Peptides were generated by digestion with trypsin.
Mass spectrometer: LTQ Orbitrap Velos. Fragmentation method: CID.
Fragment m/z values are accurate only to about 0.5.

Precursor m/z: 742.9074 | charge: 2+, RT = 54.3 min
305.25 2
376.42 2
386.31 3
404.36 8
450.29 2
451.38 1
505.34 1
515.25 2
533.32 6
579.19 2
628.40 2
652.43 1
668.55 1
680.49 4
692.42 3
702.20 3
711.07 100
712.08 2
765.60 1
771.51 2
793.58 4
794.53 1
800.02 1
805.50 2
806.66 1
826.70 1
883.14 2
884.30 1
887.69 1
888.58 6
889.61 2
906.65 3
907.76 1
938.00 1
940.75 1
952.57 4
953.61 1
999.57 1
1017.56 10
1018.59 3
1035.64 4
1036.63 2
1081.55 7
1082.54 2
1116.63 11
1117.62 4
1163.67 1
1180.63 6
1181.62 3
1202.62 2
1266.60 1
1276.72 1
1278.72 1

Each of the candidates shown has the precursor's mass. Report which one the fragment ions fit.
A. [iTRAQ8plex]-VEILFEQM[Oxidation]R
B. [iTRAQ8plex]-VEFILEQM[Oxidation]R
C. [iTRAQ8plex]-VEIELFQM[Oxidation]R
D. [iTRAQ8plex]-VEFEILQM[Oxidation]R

Answer: B ([iTRAQ8plex]-VEFILEQM[Oxidation]R).

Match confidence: 0.99
Matched peaks:
404.36  b1
450.29  y3
533.32  b2
680.49  b3
692.42  y5
793.58  b4
794.53  b4 isotope
888.58  b5-H2O
889.61  b5-H2O isotope
906.65  b5
907.76  b5 isotope
952.57  y7
953.61  y7 isotope
1017.56  b6-H2O
1018.59  b6-H2O isotope
1035.64  b6
1036.63  b6 isotope
1081.55  y8
1082.54  y8 isotope